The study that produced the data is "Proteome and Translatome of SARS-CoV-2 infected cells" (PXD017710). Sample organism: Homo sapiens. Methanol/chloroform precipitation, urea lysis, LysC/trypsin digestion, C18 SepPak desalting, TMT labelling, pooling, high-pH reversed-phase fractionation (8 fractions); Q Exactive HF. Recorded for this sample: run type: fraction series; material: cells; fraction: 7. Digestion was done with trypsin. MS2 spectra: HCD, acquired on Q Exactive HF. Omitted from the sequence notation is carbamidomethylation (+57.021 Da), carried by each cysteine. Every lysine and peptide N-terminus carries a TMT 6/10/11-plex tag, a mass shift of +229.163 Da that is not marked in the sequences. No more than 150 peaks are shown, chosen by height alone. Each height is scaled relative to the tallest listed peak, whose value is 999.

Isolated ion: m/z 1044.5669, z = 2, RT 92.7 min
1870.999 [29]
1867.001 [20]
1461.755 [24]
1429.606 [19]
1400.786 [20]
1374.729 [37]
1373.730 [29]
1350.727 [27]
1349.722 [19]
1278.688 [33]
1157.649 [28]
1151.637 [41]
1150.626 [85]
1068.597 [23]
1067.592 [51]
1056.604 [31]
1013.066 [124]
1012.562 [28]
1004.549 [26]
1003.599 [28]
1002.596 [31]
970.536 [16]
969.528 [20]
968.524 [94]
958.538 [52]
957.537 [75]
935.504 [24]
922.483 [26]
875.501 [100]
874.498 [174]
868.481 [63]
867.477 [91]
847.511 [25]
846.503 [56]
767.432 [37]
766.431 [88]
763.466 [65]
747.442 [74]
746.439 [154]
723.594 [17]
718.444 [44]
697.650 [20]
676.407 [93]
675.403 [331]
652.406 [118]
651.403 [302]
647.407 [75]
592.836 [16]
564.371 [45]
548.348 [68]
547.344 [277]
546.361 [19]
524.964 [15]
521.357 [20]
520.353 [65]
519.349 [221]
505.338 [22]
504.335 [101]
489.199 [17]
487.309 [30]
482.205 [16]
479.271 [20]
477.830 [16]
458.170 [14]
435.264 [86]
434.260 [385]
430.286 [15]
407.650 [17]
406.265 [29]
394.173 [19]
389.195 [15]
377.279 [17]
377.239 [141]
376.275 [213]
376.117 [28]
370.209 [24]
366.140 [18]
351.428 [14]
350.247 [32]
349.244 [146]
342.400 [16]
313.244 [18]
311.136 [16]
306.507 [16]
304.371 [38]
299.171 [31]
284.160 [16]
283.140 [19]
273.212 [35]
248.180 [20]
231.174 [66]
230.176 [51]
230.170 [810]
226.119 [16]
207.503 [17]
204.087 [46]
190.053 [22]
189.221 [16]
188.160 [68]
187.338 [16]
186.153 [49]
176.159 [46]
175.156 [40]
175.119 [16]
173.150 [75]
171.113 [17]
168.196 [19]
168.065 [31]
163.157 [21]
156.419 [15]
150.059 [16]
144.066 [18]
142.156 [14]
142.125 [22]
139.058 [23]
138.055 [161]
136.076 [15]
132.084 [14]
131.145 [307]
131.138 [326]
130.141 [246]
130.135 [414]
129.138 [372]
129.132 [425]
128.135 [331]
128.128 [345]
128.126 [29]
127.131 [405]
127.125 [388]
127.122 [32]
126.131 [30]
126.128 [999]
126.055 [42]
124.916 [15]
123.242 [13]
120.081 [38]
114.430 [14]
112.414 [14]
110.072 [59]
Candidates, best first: {"FGIQAQM(+15.99)VTTDFQK": "confident"}
Chemical formula: C88[13C]8H152N20[15N]2O27S | Calculated monoisotopic mass: 2087.1127 Da | Precursor mass error: +3.1 ppm | Intensity explained: 84% | Bond coverage: 13 of 13 | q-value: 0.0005 | Protein: Proteasome subunit beta type-3 (PSMB3, P49720) | Residues: 28-41 | Protein's organism: Homo sapiens | Neutral mass: 2087.119 Da
Peak annotations: 120.08: imm. F, 126.13: reporter, 126.13: reporter, 127.12: reporter, 127.13: reporter, 127.13: reporter, 128.13: reporter, 128.13: reporter, 128.14: reporter, 129.13: reporter, 129.14: reporter, 130.14: reporter, 130.14: reporter, 131.14: reporter, 131.15: reporter, 171.11: GI internal, 230.17: tag ion, 231.17: tag ion isotope, 299.17: GIQ internal, 349.24: a1, 350.25: a1 isotope, 370.21: GIQA internal, 376.28: y1, 377.24: b1, 377.28: y1 isotope, 406.27: a2, 434.26: b2, 435.26: b2 isotope, 487.31: y2-NH3, 504.34: y2, 505.34: y2 isotope, 519.35: a3, 520.35: a3 isotope, 521.36: a3 2nd isotope, 547.34: b3, 548.35: b3 isotope, 647.41: a4, 651.40: y3, 652.41: y3 isotope, 675.40: b4, 676.41: b4 isotope, 718.44: a5, 746.44: b5, 747.44: b5 isotope, 766.43: y4, 767.43: y4 isotope, 846.50: a6, 847.51: a6 isotope, 867.48: y5, 868.48: y5 isotope, 874.50: b6, 875.50: b6 isotope, 957.54: b7-CH4SO, 958.54: b7-CH4SO isotope, 968.52: y6, 969.53: y6 isotope, 970.54: y6 2nd isotope, 1012.56: precursor-CH4SO++, 1056.60: b8-CH4SO, 1067.59: y7, 1068.60: y7 isotope, 1150.63: y8-CH4SO, 1151.64: y8-CH4SO isotope, 1157.65: b9-CH4SO, 1278.69: y9-CH4SO, 1349.72: y10-CH4SO, 1350.73: y10-CH4SO isotope, 1373.73: b11-CH4SO, 1374.73: b11-CH4SO isotope